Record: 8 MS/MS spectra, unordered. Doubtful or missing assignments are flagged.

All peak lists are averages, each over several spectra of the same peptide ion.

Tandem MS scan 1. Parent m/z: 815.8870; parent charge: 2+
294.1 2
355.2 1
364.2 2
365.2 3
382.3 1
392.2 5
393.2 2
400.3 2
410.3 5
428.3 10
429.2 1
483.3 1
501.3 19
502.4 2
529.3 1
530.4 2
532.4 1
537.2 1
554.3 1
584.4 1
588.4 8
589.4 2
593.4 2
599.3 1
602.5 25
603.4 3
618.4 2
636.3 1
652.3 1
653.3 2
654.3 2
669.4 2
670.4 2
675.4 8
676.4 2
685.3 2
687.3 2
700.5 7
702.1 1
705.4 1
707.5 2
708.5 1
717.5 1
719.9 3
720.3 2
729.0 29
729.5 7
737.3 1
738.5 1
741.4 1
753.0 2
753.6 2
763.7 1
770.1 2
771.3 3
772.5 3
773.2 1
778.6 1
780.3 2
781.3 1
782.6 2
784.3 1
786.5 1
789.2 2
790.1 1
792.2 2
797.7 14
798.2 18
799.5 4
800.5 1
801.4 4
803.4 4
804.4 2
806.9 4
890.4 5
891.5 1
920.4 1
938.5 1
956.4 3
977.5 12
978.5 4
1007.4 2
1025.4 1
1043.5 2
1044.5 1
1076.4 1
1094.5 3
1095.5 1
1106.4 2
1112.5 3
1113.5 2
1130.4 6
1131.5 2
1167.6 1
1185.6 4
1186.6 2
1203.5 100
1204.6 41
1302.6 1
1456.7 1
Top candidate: SSGPVPESSQSSPQTR
Assignment confidence: 0.99
Fragment matches:
501.3  y4
588.4  y5
675.4  y6
803.4  y7
890.4  y8
977.5  y9
1203.5  y11
602.5  y11++
700.5  y13++
729.0  y14++
772.5  y15++
428.3  b5
654.3  b7
956.4  b10
1043.5  b11
1130.4  b12
1185.6  y11-H2O
410.3  b5-H2O
1112.5  b12-H2O
400.3  a5
806.9  precursor-H2O++
429.2  b5 isotope
502.4  y4 isotope
589.4  y5 isotope
676.4  y6 isotope
804.4  y7 isotope
891.5  y8 isotope
978.5  y9 isotope
1044.5  b11 isotope
1131.5  b12 isotope
1204.6  y11 isotope

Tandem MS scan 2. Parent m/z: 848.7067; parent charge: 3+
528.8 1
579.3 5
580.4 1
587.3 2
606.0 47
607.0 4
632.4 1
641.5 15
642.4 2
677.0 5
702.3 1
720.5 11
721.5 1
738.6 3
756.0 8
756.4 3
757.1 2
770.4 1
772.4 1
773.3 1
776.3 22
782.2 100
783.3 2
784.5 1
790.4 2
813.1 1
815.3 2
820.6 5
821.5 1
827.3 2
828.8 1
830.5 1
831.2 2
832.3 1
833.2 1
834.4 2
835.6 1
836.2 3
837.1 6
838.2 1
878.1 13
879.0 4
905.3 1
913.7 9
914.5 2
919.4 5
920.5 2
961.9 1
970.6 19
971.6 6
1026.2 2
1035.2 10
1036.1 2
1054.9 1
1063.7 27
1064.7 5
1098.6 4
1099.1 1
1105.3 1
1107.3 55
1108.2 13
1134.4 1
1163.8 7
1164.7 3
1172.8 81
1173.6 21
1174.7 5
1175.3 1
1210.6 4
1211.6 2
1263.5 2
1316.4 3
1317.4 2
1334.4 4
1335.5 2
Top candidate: TVMSGENADEASAAPGHPQDGSYPR
Assignment confidence: 0.99
Fragment matches:
579.3  y5
919.4  y8
1210.6  y11
606.0  y11++
641.5  y12++
677.0  y13++
720.5  y14++
756.0  y15++
820.6  y16++
878.1  y17++
913.7  y18++
970.6  y19++
1035.2  y20++
1063.7  y21++
1107.3  y22++
1172.8  y23++
782.2  y23+++
1334.4  b14
580.4  y5 isotope
920.5  y8 isotope
1211.6  y11 isotope
1335.5  b14 isotope

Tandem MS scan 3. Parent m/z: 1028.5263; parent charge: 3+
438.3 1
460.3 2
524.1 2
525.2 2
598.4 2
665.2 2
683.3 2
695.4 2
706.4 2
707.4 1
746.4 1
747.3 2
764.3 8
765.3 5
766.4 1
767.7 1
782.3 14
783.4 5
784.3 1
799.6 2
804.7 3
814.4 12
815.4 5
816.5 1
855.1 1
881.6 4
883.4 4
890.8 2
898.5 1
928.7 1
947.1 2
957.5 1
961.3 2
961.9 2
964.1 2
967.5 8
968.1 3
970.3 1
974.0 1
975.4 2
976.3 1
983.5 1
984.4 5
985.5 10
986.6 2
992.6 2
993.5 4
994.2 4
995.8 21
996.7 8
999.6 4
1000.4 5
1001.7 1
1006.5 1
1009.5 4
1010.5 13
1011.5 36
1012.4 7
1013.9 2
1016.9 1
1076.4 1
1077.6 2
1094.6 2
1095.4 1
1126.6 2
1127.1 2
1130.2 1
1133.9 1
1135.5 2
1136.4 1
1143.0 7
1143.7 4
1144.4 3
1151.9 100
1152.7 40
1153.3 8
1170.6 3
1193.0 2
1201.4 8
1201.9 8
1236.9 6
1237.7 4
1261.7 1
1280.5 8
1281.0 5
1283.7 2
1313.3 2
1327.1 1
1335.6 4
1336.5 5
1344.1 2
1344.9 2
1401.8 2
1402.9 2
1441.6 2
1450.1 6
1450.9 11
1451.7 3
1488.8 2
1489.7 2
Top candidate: SPPDQSAVPNTPPSTPVKLEGGLPQEPTSR
Assignment confidence: 0.99
Fragment matches:
460.3  y4
814.4  y7
984.4  y9
1170.6  y11
995.8  y19++
1151.9  y22++
1201.4  y23++
1236.9  y24++
1280.5  y25++
1344.1  y26++
1401.8  y27++
1450.1  y28++
525.2  b5
683.3  b7
782.3  b8
993.5  b10
665.2  b7-H2O
764.3  b8-H2O
967.5  y9-NH3 or y28+++
783.4  b8 isotope
815.4  y7 isotope

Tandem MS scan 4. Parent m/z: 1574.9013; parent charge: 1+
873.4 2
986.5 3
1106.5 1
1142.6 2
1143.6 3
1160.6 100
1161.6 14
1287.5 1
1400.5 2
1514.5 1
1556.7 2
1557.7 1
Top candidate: VSLDPHAQVAVGILR
Assignment confidence: 0.60
Fragment matches:
1160.6  y11
1556.7  precursor-H2O
1161.6  y11 isotope

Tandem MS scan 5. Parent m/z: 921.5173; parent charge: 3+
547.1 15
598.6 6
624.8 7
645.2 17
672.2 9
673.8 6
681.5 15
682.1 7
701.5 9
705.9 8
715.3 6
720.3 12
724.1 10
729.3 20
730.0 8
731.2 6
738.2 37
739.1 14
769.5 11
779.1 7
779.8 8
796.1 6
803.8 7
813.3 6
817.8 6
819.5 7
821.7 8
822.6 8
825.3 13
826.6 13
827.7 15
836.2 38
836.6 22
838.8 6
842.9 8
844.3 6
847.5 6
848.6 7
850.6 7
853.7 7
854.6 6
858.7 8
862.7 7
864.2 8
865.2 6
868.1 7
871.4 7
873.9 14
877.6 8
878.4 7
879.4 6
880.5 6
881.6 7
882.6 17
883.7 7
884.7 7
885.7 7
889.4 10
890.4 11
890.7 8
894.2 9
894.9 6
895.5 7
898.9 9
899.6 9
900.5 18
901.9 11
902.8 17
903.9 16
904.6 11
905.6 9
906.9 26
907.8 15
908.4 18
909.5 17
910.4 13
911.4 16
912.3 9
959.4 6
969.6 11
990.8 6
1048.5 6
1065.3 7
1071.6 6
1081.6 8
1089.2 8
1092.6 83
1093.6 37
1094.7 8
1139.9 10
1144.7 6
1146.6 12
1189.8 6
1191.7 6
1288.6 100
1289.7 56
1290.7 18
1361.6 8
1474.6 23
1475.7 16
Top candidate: SKGVILNISSASGM[+15.9949]LPVPLLTVYSATK
Assignment confidence: 0.99
Fragment matches:
769.5  y7
1092.6  y10
1191.7  y11
1288.6  y12
701.5  y13++
969.6  y19++
1139.9  y22++
825.3  b8
1361.6  b14
681.5  b14++
1474.6  b15
738.2  b15++
836.2  b17++
895.5  b9-NH3
882.6  y17++ or y8
1093.6  y10 isotope
1289.7  y12 isotope
1475.7  b15 isotope

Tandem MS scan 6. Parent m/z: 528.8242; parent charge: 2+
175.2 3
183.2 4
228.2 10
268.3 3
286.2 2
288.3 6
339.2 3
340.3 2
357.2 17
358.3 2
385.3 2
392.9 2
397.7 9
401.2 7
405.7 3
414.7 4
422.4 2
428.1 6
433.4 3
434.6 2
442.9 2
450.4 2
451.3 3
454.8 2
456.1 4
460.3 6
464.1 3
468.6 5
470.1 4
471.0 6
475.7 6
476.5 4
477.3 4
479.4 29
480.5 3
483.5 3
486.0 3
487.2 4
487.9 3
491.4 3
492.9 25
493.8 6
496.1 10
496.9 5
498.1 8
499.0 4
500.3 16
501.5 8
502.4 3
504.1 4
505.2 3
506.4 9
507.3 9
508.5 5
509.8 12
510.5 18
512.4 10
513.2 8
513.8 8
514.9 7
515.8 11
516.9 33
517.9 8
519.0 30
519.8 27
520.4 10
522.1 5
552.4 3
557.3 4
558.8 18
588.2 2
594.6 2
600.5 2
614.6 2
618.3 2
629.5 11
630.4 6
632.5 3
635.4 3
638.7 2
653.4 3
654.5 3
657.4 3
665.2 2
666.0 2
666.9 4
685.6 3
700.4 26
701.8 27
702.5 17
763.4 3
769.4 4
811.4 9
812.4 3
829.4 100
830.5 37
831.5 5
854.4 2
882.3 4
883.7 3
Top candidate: VKEAEVIIR
Assignment confidence: 0.99
Fragment matches:
401.2  y3
500.3  y4
629.5  y5
700.4  y6
829.4  y7
479.4  y8++
228.2  b2
357.2  b3
557.3  b5
769.4  b7
811.4  y7-H2O
339.2  b3-H2O
358.3  b3 isotope
630.4  y5 isotope
830.5  y7 isotope

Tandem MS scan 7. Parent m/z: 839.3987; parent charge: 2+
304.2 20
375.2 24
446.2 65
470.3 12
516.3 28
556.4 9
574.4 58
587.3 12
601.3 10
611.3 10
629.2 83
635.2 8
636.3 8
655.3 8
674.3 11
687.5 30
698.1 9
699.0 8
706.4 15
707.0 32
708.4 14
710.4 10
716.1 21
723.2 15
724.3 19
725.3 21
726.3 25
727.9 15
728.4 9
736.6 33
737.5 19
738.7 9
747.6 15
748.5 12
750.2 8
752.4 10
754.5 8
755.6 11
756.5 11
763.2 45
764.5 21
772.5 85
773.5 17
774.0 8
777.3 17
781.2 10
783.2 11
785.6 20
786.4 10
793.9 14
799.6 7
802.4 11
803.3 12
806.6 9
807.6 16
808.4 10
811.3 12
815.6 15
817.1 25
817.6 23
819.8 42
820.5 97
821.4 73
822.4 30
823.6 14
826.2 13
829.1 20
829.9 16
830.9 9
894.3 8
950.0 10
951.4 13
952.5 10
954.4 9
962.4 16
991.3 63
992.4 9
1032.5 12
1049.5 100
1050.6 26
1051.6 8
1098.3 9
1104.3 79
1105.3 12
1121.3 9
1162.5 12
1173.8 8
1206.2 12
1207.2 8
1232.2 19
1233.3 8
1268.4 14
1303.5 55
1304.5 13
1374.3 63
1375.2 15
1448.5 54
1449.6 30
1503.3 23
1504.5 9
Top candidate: Q[-17.0265]M[+15.9949]EQISQFLQAAER
Assignment confidence: 0.99
Fragment matches:
304.2  y2
375.2  y3
446.2  y4
574.4  y5
687.5  y6
962.4  y8
1049.5  y9
1162.5  y10
710.4  y12++
629.2  b5
716.1  b6
991.3  b8
1104.3  b9
1303.5  b11
1032.5  y9-NH3
611.3  b5-H2O
698.1  b6-H2O
826.2  b7-H2O
601.3  a5
516.3  b4 or y9-H2O++
992.4  b8 isotope
1050.6  y9 isotope
1105.3  b9 isotope
1304.5  b11 isotope

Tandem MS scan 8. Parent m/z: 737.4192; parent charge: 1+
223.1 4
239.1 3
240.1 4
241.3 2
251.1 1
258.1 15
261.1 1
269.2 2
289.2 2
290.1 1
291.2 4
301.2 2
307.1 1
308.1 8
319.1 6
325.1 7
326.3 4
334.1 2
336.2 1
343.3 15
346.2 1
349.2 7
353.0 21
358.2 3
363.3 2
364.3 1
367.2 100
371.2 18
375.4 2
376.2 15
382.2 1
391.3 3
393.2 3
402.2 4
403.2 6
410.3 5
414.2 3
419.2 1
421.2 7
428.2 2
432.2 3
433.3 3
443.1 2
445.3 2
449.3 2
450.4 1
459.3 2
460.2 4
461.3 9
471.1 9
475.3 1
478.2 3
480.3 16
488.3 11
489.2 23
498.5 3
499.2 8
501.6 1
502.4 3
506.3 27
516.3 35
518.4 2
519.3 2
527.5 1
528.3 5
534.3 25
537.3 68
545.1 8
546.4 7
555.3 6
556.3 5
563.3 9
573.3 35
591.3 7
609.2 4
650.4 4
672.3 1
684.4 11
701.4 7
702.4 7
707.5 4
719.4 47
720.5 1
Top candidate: SLGLYGK
Assignment confidence: 0.99
Fragment matches:
367.2  y3
480.3  y4
537.3  y5
258.1  b3
371.2  b4
534.3  b5
516.3  b5-H2O
573.3  b6-H2O
343.3  a4
506.3  a5
563.3  a6
719.4  precursor-H2O

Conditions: The sample is from Rattus norvegicus. Precursor fragmentation: CID. MS2 resolution: low (0.5 m/z tolerance).